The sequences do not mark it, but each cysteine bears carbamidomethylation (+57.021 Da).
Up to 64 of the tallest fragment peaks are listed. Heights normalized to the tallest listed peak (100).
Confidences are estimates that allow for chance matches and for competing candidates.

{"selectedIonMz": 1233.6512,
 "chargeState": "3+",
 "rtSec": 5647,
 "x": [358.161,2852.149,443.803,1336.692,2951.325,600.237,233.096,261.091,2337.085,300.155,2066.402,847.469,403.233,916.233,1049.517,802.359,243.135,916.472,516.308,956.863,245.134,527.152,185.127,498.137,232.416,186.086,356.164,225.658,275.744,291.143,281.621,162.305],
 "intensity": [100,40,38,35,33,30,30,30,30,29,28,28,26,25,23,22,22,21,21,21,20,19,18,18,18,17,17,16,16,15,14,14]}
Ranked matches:
1) EMLEDIAILTGGQVVAEELGIKLENADISMLGQAK (confidence 60%)
Measured neutral mass: 3697.932 Da
Identified fragments:
233.096,a2
261.091,b2
300.155,internal-DIA
356.164,b3-H2O
358.161,internal-LED
403.233,y4
516.308,y5
600.237,b5-H2O
802.359,b7
847.469,y8

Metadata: Sample details: material: cell pellet. The proteins underwent trypsin digestion. Recorded on Q Exactive.